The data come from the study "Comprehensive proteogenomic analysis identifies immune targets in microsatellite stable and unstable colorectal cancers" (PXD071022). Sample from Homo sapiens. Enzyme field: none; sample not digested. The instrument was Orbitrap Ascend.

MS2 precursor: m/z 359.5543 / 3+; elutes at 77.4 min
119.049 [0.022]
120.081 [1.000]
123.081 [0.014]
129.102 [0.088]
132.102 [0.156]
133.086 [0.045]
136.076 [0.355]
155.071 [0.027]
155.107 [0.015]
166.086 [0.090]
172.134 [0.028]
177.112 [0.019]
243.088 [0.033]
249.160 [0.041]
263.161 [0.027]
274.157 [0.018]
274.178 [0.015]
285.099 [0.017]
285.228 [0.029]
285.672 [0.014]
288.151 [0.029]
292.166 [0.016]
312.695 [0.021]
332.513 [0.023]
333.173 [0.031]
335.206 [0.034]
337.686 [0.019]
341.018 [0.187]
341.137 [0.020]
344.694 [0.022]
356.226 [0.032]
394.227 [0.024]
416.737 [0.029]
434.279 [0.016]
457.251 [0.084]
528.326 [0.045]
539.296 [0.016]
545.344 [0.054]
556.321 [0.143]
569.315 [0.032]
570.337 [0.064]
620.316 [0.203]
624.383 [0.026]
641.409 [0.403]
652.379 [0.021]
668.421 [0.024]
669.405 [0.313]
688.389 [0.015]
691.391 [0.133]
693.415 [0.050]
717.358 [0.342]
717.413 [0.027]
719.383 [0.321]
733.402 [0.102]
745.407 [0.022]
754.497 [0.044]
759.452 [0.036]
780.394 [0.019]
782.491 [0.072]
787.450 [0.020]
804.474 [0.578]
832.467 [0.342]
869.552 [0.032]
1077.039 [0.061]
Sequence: KRGDVIYIL
Probability: 99%
PTMs: none; Error: +1.9 ppm; Cleavages seen: 5 of 8; Source protein: Src kinase-associated phosphoprotein 2 (SKAP2, O75563); Residues: 319-327; Protein's organism: Homo sapiens; Stretches of unproven order: K1-D4
Peak identities: 132.102 (y1); 136.076 (Y immonium); 335.206 (b6^2+); 416.737 (b7^2+); 457.251 (b4); 528.326 (a5); 539.296 (b5-NH3); 556.321 (b5); 641.409 (a6); 652.379 (b6-NH3); 669.405 (b6); 717.413 (y6-H2O); 804.474 (a7); 832.467 (b7)